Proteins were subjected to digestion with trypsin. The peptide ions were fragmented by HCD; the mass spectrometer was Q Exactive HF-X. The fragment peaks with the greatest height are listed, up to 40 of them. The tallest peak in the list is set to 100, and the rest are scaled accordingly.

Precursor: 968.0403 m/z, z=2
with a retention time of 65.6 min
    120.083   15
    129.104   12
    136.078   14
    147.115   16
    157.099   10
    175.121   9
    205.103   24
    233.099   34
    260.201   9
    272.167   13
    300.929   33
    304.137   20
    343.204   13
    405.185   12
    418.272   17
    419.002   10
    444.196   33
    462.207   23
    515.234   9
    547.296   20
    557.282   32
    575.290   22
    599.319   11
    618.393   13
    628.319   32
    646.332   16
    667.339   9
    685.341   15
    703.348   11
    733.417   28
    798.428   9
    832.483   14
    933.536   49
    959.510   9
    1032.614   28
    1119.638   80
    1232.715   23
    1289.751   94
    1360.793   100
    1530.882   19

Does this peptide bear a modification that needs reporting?
No reportable modification.

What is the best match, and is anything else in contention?
* TMATGIAGLSVTVDSLSAIK: 99%

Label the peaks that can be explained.
129.104	y1-H2O
147.115	y1
205.103	a2
233.099	b2
260.201	y2
304.137	b3
343.204	int. ATGI
405.185	b4
418.272	y4
444.196	b5-H2O
462.207	b5
547.296	a6
557.282	b6-H2O
575.290	b6
618.393	y6
628.319	b7-H2O
646.332	b7
685.341	b8-H2O
703.348	b8
733.417	y7
798.428	b9-H2O
832.483	y8
933.536	y9
959.510	precursor-NH3++
1032.614	y10
1119.638	y11
1232.715	y12
1289.751	y13
1360.793	y14
1530.882	y16

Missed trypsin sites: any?
No, none.

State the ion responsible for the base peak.
m/z 1360.793 represents y14, namely the last 14 residues (AGLSVTVDSLSAIK), charge 1+.

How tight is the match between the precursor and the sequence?
Using the theoretical m/z of 968.0270, one obtains an error of +13.7 ppm.

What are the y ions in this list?
y1, y2, y4, y6, y7, y8, y9, y10, y11, y12, y13, y14 and y16.